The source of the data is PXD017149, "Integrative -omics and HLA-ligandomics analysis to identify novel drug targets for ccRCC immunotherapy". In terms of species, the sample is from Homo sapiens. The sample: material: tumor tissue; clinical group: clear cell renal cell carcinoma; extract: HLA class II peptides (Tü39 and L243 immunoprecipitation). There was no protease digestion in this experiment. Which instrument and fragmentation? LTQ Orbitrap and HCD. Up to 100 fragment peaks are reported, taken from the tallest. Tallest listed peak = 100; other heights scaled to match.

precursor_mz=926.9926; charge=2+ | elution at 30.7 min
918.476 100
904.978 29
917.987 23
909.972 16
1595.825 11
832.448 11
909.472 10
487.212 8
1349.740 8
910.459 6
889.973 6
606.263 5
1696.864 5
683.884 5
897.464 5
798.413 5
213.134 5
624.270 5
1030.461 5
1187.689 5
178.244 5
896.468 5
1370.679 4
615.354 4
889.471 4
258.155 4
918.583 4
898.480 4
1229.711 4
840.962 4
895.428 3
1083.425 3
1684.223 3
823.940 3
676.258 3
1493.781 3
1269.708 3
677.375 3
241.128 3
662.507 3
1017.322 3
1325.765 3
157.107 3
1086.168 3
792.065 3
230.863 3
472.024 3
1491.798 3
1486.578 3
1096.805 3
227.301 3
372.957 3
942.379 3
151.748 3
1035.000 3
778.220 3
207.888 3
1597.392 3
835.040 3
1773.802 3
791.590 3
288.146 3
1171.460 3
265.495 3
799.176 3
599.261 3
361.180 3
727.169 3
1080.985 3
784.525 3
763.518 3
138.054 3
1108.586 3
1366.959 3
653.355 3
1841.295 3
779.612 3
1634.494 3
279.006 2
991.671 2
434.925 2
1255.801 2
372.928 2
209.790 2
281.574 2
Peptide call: RTPKIQVYSRHPAENG
Match confidence: almost certain
Alternative assignments: none found
Modifications: none
Chemical formula: C80H129N27O24
Error: +0.1 ppm
Explained intensity: 48%
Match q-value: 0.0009
Protein: Beta-2-microglobulin (B2M, P61769)
Protein positions: 23-38
Taxon: Homo sapiens
Observed mass: 1851.971 Da
Stretches of unproven order: P3-K4, I5-V7, Y8-R10, P12-E14
Identified fragments: 918.48 (precursor-NH3^2), 917.99 (precursor-H2O^2), 1595.83 (y14), 832.45 (b14^2), 487.21 (y5), 1349.74 (b11-NH3), 889.97 (b15^2 iso1), 606.26 (y6-H2O), 1696.86 (y15), 683.88 (b11^2), 798.41 (y14^2), 624.27 (y6), 1030.46 (y9), 1370.68 (y12), 615.35 (b10^2), 889.47 (b15^2), 258.16 (b2), 1229.71 (b10), 823.94 (b14-NH3^2), 241.13 (b2-NH3)